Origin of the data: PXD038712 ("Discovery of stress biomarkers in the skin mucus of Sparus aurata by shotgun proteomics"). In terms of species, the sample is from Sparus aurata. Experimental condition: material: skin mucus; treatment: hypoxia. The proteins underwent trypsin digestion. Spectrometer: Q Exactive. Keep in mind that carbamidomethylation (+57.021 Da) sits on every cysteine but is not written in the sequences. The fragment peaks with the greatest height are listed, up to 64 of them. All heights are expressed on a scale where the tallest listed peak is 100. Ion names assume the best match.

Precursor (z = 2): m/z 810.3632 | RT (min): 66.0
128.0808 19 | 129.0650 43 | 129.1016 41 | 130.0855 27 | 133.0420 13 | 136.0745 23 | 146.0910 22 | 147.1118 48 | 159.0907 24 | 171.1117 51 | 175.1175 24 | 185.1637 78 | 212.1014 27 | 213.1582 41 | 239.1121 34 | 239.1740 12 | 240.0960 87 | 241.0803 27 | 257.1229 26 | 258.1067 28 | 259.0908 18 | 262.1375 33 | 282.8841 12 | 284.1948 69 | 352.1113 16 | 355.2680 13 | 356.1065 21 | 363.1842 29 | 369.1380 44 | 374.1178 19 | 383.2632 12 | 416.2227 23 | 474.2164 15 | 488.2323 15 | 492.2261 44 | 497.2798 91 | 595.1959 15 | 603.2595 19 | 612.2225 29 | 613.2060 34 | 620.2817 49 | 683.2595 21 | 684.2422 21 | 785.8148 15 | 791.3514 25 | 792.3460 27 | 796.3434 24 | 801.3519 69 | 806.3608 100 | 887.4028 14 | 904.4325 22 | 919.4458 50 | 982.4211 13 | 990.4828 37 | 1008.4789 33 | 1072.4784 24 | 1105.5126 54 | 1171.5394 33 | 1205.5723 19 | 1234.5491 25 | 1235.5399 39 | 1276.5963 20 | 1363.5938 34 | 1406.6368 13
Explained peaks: 147.1118 = y1 +K, 262.1375 = y2 +D, 363.1842 = y3 +T, 492.2261 = y4 +E, 620.2817 = y5 +Q, 806.3608 = y6 +W, 919.4458 = y7 +L, 990.4828 = y8 +A, 1105.5126 = y9 +D, 1234.5491 = y10 +E, 1363.5938 = y11 +E, 257.1229 = b2 +QQ, 129.1016 = y1-H2O, 130.0855 = y1-NH3, 474.2164 = y4-H2O, 603.2595 = y5-NH3, 239.1121 = b2-H2O, 240.0960 = b2-NH3, 369.1380 = b3-NH3, 612.2225 = b5-H2O, 613.2060 = b5-NH3, 683.2595 = b6-H2O, 684.2422 = b6-NH3, 796.3434 = b7-H2O, 982.4211 = b8-H2O, 801.3519 = precursor-H2O^2, 241.0803 = EE-H2O internal, 258.1067 = QE internal, 259.0908 = EE internal, 356.1065 = EED-H2O internal, 374.1178 = EED internal, 159.0907 = imm. W
Top candidate: QQEEDALWQETDK
Conf.: 99%
Modified residues: none
Elemental formula: C68H102N18O28
Cleavages seen: 11 of 12
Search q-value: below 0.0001
Source protein: Coiled-coil domain containing 124 (CCDC124, A0A671UEC0)
Protein positions: 32-44
Probable co-eluting peptide: VALVYGQM(ox)NEPPGAR, 2+, precursor 809.40. Ions: 171.1117 = b2, 175.1175 = y1, 284.1948 = b3, 383.2632 = b4, 497.2798 = y5, 887.4028 = y8, 1072.4784 = y10, 1235.5399 = y11